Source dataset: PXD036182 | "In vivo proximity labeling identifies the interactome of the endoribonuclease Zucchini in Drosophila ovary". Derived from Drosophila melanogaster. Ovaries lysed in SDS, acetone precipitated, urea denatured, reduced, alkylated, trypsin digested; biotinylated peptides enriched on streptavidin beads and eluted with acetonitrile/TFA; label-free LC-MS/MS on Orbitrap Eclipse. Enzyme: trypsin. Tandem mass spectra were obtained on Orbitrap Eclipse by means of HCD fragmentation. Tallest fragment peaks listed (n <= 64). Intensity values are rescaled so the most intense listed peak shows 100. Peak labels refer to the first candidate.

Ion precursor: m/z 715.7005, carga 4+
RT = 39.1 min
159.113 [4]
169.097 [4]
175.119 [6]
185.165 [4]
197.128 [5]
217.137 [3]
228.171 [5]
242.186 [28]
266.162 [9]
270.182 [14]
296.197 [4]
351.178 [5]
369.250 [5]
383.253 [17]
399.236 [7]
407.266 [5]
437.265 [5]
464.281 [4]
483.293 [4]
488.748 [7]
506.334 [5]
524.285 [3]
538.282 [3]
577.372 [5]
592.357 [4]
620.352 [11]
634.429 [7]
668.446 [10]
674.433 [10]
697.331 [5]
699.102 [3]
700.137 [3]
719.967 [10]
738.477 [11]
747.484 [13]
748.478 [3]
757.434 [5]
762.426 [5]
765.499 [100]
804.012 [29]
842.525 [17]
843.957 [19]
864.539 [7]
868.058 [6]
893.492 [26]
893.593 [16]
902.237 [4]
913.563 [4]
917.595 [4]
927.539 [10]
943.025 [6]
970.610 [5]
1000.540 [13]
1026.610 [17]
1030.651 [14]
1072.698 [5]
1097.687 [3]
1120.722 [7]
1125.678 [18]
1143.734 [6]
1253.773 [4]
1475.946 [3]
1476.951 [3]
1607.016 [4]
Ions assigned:
mz,ion
169.10,internal-PA
175.12,y1+
197.13,internal-PV
228.17,internal-VK
242.19,a2+
266.16,internal-HK
270.18,b2+
296.20,internal-PVV
351.18,internal-VNH
369.25,b3+
383.25,y7++
407.27,internal-PPLV
483.29,b4+
506.33,internal-PPLVV
577.37,internal-PAPVVL
592.36,a5+
620.35,b5+
634.43,internal-PPLVVK
668.45,y6+
674.43,internal-PVVLHK
699.10,b19+++
719.97,y13++
747.48,y21+++
748.48,y7-NH3+
765.50,y7+
804.01,y15++
868.06,y16++
893.59,y8+
917.60,y17++
927.54,b8+
1026.61,b9+
1030.65,y9+
1097.69,a10+
1120.72,y21++
1125.68,b10+
1143.73,y10+
1253.77,b11+
1607.02,y15+
Best candidate: (+57.02)-VLVNHPPLVVKPAPVVLHKPPAIVLR, 60%; alternatively anything else, 40%
Neutral mass: 2858.773 Da